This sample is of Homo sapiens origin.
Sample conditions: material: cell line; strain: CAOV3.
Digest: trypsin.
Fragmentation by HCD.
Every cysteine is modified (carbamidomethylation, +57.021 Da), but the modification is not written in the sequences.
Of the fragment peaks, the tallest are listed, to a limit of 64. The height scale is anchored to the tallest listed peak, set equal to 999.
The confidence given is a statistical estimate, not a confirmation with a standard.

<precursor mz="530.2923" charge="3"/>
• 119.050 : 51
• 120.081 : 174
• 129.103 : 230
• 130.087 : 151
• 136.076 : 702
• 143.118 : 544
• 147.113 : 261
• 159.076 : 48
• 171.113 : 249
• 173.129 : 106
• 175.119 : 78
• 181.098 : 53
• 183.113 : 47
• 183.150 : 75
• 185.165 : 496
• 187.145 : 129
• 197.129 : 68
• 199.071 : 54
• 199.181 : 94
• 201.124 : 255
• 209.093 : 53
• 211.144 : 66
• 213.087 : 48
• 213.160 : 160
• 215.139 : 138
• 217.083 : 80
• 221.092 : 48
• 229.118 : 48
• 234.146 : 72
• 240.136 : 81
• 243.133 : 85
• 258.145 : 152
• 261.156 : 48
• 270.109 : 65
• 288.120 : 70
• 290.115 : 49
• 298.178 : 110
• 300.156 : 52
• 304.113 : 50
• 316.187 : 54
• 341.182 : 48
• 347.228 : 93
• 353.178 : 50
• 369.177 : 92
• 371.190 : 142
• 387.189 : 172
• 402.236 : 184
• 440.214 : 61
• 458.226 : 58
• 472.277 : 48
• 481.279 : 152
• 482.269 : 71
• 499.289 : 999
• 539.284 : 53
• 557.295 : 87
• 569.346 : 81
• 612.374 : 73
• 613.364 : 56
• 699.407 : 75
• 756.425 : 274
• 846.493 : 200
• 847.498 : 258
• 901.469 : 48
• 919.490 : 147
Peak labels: 147.11 = y1 +K, 402.24 = y4 +PGT, 499.29 = y5 +P, 612.37 = y6 +L, 699.41 = y7 +S, 756.43 = y8 +G, 919.49 = y9 +Y, 171.11 = b2 +GL, 300.16 = b3 +E, 387.19 = b4 +S, 458.23 = b5 +A, 557.30 = b6 +V, 129.10 = y1-18, 130.09 = y1-17, 481.28 = y5-18, 298.18 = y6-17^2+, 369.18 = b4-18, 440.21 = b5-18, 539.28 = b6-18, 143.12 = a2, 159.08 = internal SA, 173.13 = internal SL-28, 183.11 = internal SL-18, 183.15 = internal LP-28, 185.17 = internal VI-28, 199.07 = internal ES-18, 201.12 = internal SL, 211.14 = internal LP, 213.16 = internal VI, 215.14 = internal LE-28, 217.08 = internal ES, 221.09 = internal YG, 240.14 = internal SAV-18, 243.13 = internal LE, 258.15 = internal SAV, 270.11 = internal ESA-18, 288.12 = internal ESA, 136.08 = immonium Y
Proposed peptides:
1. GLESAVIYGSLPPGTK (0.99)
Chemical formula: C72H117N17O23
Theoretical neutral mass: 1587.8508 Da
Intensity explained: 76%
Bond coverage: 12 of 15
From protein: ATP-dependent RNA helicase SUPV3L1, mitochondrial (SUPV3L1, Q8IYB8)
Residues: 389-404
Species: Homo sapiens